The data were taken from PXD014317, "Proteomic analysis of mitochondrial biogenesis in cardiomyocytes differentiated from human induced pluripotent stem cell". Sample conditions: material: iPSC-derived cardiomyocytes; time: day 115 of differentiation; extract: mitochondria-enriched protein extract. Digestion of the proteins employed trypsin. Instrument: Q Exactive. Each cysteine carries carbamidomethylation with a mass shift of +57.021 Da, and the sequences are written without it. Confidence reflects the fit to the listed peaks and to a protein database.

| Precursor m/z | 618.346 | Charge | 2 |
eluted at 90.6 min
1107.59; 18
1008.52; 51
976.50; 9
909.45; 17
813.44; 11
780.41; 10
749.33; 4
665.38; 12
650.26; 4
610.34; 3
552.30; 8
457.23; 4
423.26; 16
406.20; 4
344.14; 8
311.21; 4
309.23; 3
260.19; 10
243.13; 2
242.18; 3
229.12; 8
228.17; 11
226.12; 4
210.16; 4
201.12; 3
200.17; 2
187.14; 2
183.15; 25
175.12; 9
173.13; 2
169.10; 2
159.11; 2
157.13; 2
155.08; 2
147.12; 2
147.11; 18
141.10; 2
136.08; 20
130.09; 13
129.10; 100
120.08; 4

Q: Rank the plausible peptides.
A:
1) KVVEDIEYLK [99%]

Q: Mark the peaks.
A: 129.10 y1-H2O | 1008.52 y8 | 136.08 imm. Y | 147.11 y1 | 1107.59 y9 | 909.45 y7 | 423.26 y3 | 130.09 y1-NH3 | 665.38 y5 | 813.44 b7 | 228.17 b2 | 780.41 y6 | 260.19 y2 | 976.50 b8 | 552.30 y4 | 344.14 internal VED | 229.12 internal VE | 210.16 b2-H2O | 406.20 internal IEY | 457.23 internal VEDI | 201.12 internal VE-CO | 242.18 y2-H2O | 309.23 b3-H2O | 243.13 internal IE | 200.17 a2

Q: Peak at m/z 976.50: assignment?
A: The m/z 976.50 peak is b8, meaning the first 8 residues (KVVEDIEY), charge 1+.

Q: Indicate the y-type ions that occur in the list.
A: y1, y2, y3, y4, y5, y6, y7, y8 and y9.